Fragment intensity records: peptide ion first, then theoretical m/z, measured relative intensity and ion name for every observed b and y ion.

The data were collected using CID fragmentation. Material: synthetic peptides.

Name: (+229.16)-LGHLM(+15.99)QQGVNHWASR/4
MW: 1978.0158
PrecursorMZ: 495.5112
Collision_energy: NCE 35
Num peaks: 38
175.119 5 y1
262.151 7 y2
269.171 17 b3^2
325.713 19 b4^2
328.667 19 y5^2
333.188 55 y3
343.254 2 b1
352.177 2 y9^3
385.688 12 y6^2
394.864 5 y10^3
399.231 21 b5^2
400.276 17 b2
435.222 5 y7^2
443.875 5 y11^3
463.260 10 b6^2
463.733 33 y8^2
481.570 38 y12^3
487.592 48 b11^3
519.267 100 y4
527.289 17 b7^2
527.763 14 y9^2
537.335 69 b3
546.264 10 y14^3
549.619 24 b12^3
555.800 52 b8^2
573.298 12 b13^3
591.792 31 y10^2
602.309 7 b14^3
605.334 38 b9^2
650.419 12 b4
656.326 26 y5
662.356 67 b10^2
665.309 29 y11^2
721.852 5 y12^2
730.885 26 b11^2
770.369 10 y6
797.454 5 b5
926.459 5 y8

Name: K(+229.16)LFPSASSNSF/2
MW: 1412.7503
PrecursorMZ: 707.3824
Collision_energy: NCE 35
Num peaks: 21
253.118 2 y2
367.161 1 y3
437.273 3 b6^2
454.193 2 y4
471.349 15 b2
480.789 4 b7^2
524.305 6 b8^2
541.225 7 y5
581.327 6 b9^2
612.262 7 y6
618.418 50 b3
624.843 100 b10^2
699.294 22 y7
715.470 1 b4
796.347 39 y8
802.502 5 b5
873.540 13 b6
943.416 12 y9
960.572 8 b7
1047.604 5 b8
1161.646 1 b9

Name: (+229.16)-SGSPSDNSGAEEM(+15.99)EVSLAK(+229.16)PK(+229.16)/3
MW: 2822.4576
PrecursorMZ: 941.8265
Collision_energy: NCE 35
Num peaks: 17
451.315 9 y4^2
461.256 18 b3
473.328 91 y2
600.908 27 y7^2
760.367 55 b6
803.468 9 y10^2
830.586 27 y3
874.410 18 b7
901.624 100 y4
1014.708 18 y5
1032.556 27 y15^2
1089.501 9 b10
1101.740 45 y6
1176.075 91 b19^2
1182.112 9 y18^2
1200.808 9 y7
1218.544 18 b11